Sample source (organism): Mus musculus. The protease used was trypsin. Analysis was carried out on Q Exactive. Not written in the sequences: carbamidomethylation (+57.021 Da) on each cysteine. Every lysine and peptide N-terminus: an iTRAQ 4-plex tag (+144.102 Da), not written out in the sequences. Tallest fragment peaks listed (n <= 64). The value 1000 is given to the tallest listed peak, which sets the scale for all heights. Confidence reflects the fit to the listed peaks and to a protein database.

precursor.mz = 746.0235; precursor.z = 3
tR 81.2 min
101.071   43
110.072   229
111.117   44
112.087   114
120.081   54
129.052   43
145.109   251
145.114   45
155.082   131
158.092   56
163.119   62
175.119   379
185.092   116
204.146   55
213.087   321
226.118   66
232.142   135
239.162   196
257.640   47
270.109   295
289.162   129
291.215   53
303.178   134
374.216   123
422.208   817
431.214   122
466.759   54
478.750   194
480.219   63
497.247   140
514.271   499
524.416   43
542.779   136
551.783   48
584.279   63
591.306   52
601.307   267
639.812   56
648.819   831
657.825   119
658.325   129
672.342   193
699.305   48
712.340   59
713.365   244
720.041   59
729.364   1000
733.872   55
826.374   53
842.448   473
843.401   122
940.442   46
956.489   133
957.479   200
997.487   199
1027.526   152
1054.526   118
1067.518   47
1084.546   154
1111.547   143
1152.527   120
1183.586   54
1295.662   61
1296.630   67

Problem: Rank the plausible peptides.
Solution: SAAS(+79.97)REDLAGPDIGASPQGGR
Probability: 0.98
Could also be: n/a

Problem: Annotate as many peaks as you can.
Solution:
101.07  Q immonium
112.09  R-NH3 immonium
145.11  tag ion
155.08  int(GP)
158.09  y1-NH3
175.12  y1
185.09  int(SP)
204.15  a1
213.09  int(PD)
226.12  int(PQ)
232.14  b1
257.64  y5^2
270.11  int(GPD)
289.16  y3
303.18  b2
374.22  b3
422.21  b7-H3PO4^2
478.75  b8-H3PO4^2
497.25  y5-NH3
514.27  y5
542.78  b10-H3PO4^2
584.28  y6-NH3
591.31  b11-H3PO4^2
601.31  y6
648.82  b12-H3PO4^2
672.34  y7
712.34  y8-NH3
713.37  parent-H3PO4^3
729.36  y8
733.87  b14-H3PO4^2
842.45  y9
843.40  b7-H3PO4
940.44  y10-NH3
956.49  b8-H3PO4
957.48  y10
1027.53  b9-H3PO4
1054.53  y11
1084.55  b10-H3PO4
1111.55  y12
1295.66  y14
1296.63  b12-H3PO4

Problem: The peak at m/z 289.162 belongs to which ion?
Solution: The identity of the m/z 289.162 peak is y3: the last 3 residues (GGR), charge 1+.

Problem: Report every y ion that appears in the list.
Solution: y1, y3, y5, y6, y7, y8, y9, y10, y11, y12 and y14.

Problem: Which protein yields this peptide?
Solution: Ras-specific guanine nucleotide-releasing factor RalGPS2 (Ralgps2, Q9ERD6), residues 293 to 313.

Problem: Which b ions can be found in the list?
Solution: b1, b2 and b3.